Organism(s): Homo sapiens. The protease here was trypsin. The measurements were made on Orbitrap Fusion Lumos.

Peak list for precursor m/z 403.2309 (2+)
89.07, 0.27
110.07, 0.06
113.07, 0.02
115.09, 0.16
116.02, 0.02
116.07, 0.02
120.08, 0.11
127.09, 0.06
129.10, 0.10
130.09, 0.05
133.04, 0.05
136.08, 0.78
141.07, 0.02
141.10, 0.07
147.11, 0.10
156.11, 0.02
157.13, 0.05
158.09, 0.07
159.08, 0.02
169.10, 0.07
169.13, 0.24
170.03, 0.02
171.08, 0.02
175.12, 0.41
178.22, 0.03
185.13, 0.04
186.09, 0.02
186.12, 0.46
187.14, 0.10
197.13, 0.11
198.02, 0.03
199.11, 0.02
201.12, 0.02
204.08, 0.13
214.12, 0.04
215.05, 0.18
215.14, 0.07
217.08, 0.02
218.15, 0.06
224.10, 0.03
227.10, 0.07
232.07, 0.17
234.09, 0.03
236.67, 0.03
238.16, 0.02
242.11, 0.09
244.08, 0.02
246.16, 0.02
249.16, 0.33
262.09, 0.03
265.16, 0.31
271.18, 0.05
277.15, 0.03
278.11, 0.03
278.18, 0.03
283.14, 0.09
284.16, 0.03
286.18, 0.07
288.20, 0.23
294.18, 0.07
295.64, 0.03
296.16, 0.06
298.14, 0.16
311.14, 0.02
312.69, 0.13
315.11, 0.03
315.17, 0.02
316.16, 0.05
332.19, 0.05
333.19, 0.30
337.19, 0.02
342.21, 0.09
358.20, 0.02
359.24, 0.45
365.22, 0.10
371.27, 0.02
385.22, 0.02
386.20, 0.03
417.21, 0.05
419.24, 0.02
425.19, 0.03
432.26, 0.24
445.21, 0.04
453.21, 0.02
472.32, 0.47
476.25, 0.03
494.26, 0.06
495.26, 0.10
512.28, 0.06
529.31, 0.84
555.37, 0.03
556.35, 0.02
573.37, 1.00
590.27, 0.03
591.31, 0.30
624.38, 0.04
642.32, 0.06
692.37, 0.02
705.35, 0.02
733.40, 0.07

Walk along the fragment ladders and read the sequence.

Precursor at m/z 403.2309 and 2+, hence neutral mass 804.447 Da.

The y series is read from the C-terminus and starts from water plus a proton (19.018):
y1 175.12: +156.10 = R
y2 246.16: +71.04 = A
y3 333.19: +87.03 = S
y4 432.26: +99.07 = V
y5 529.31: +97.05 = P
y6 692.37: +163.06 = Y
Between the last y ion and the whole peptide (MH+): 113.08 = L/I

Matched peptide: LYPVSAR. Calculated mass: 804.449 Da. Caveat: nothing in these steps tells L from I.

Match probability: 99%
Assigned peaks:
* 529.31 = y5
* 136.08 = Imm-Y
* 175.12 = y1
* 249.16 = a2
* 265.16 = y5 2+
* 333.19 = y3
* 432.26 = y4
* 158.09 = y1-NH3
* 512.28 = y5-NH3
* 316.16 = y3-NH3
* 284.16 = int PVS
* 277.15 = b2
* 692.37 = y6
* 246.16 = y2
Likely co-fragmented peptide: AC[Carbamidomethyl]TIAIR, charge 2, m/z 402.72; its peaks: b2 232.07, y2 288.20, y3 359.24, y4 472.32, y5 573.37, y6 733.40